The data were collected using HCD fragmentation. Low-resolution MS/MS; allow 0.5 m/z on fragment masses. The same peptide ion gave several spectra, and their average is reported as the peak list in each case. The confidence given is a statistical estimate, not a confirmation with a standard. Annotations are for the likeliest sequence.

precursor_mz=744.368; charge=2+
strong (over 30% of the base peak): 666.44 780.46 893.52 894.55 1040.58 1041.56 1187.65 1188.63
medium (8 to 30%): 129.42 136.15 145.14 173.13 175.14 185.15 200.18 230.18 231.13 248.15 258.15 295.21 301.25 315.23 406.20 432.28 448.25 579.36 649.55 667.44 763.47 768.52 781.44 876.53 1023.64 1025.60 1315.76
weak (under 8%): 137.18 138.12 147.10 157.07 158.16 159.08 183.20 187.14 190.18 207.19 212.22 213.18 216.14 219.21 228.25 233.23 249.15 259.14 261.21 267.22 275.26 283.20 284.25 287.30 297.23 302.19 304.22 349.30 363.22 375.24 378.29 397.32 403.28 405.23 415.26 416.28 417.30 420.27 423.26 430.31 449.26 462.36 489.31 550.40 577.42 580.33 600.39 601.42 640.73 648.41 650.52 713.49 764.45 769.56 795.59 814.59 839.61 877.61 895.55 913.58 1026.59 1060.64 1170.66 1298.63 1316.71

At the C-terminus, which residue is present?
Arginine (R)

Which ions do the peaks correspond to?
y1 at 175.14; y2 at 304.22; y3 at 432.28; y4 at 579.36; y5 at 666.44; y6 at 780.46; y7 at 893.52; y8 at 1040.58; y9 at 1187.65; y10 at 1315.76; b2 at 173.13; b3 at 301.25; b4 at 448.25; y3-NH3 at 415.26; y5-H2O at 648.41; y6-NH3 at 763.47; y7-NH3 at 876.53; y8-NH3 at 1023.64; y9-NH3 at 1170.66; y10-H2O(2+) at 649.55; b3-H2O at 283.20; b4-H2O at 430.31; b5-H2O at 577.42; a2 at 145.14; a4 at 420.27; y4+i at 580.33; y5+i at 667.44; y6-NH3+i at 764.45; y6+i at 781.44; y7-NH3+i at 877.61; y7+i at 894.55; y8+i at 1041.56; y9+i at 1188.63; y10+i at 1316.71

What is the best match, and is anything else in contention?
1. TAQFFLNSFQER, firm, 99%

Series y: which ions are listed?
y1, y2, y3, y4, y5, y6, y7, y8, y9 and y10.